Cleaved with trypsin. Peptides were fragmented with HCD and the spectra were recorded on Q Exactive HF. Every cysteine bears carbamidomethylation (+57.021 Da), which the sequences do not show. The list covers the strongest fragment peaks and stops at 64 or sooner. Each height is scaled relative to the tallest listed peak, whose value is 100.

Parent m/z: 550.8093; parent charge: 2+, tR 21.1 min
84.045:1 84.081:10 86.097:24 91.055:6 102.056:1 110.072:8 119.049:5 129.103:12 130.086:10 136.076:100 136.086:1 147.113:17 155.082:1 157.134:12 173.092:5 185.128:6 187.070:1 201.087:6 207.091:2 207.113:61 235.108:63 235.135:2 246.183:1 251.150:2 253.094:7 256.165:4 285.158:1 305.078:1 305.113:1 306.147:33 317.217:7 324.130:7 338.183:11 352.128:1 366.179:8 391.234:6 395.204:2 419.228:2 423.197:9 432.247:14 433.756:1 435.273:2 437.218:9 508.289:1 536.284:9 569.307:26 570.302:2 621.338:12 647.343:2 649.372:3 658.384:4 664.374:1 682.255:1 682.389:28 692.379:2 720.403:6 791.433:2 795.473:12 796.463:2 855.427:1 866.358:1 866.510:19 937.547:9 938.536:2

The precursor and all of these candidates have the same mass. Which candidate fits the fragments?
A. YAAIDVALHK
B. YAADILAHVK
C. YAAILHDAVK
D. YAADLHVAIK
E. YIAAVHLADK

The answer is C, YAAILHDAVK. For the b and y ions, the match counts are 9 for A, 10 for B, 15 for C, 7 for D and 4 for E.

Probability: 0.99
Labelled peaks:
ion	m/z
K-17 immonium	84.081
L/I immonium	86.097
H immonium	110.072
y1-18	129.103
y1-17	130.086
Y immonium	136.076
y1	147.113
int AI-28	157.134
int AI	185.128
int DA	187.070
a2	207.113
b2	235.108
y2	246.183
int LH	251.150
int HD	253.094
int AAI	256.165
y5^2	285.158
b3	306.147
y3	317.217
int HDA	324.130
int LHD	366.179
a4	391.234
b4	419.228
int HDAV	423.197
y4	432.247
y8^2	433.756
int AILH	435.273
y5	569.307
y6-18	664.374
y6	682.389
y7	795.473
b8	855.427
y8	866.510
y9	937.547